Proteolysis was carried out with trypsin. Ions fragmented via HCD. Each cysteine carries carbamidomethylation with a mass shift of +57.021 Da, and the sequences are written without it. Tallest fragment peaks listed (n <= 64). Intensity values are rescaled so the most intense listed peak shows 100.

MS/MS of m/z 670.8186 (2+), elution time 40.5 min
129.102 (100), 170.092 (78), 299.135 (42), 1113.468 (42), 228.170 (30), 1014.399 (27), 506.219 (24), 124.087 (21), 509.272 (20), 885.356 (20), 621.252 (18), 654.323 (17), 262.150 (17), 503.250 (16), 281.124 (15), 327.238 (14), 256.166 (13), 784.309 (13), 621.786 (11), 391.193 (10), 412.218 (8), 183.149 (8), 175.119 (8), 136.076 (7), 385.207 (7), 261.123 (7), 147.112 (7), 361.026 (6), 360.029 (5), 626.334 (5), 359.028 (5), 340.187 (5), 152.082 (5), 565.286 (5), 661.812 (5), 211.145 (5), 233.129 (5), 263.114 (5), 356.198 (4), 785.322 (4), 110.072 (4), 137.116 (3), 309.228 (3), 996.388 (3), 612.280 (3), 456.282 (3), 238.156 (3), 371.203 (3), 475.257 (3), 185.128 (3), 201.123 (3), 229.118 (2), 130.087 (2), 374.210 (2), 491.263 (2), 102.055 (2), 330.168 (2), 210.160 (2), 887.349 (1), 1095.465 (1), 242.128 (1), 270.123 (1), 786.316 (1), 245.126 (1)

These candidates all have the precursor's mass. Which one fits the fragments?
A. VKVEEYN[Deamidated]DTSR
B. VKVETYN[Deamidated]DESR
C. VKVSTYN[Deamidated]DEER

Which one? B, VKVETYN[Deamidated]DESR. Totals of matched b and y ions: 8 for A, 12 for B and 5 for C.

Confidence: almost certain, 99%
Explained peaks:
1113.468: y9
228.170: b2
1014.399: y8
506.219: y4
885.356: y7
621.252: y5
262.150: y2
327.238: b3
784.309: y6
391.193: y3
175.119: y1
136.076: imm Y
661.812: prec-H2O++
211.145: b2-NH3
309.228: b3-H2O
996.388: y8-H2O
612.280: y10-H2O++
456.282: b4
102.055: imm E
330.168: int VET
210.160: b2-H2O
1095.465: y9-H2O
245.126: y2-NH3